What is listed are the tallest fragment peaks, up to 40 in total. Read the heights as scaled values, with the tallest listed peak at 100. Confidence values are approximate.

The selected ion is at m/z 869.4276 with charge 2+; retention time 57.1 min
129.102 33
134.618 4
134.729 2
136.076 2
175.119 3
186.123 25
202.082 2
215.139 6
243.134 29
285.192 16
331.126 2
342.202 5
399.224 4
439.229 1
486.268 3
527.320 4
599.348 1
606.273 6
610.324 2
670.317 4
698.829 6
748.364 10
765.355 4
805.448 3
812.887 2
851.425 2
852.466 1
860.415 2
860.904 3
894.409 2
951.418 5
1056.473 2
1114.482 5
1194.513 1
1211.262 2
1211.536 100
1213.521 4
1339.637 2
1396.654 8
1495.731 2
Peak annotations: y1 = 175.12, y3 = 439.23, y5 = 765.36, y7 = 951.42, y8 = 1114.48, y9 = 1211.54, y9²⁺ = 606.27, y10 = 1339.64, y10²⁺ = 670.32, y11 = 1396.65, y11²⁺ = 698.83, y12 = 1495.73, y12²⁺ = 748.36, y13²⁺ = 812.89, b2 = 243.13, b3 = 342.20, b4 = 399.22, b5 = 527.32, y9-NH3 = 1194.51, a2 = 215.14, precursor-H2O²⁺ = 860.42, internal-GK = 186.12, internal-VGK = 285.19, imm. Y = 136.08
Sequence: LEVGKPYGEYYYTR
Est. probability: 99%
Chemical formula: C82H116N18O24 | Mass error: -0.2 ppm | Share of listed intensity explained: 79% | Bonds covered: 10 of 13 | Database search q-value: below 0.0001

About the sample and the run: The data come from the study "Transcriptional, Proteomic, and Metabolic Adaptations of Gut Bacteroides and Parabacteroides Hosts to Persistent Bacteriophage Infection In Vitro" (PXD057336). The proteins had been digested by trypsin. Tandem mass spectra were obtained on Orbitrap Exploris 480 by means of HCD fragmentation.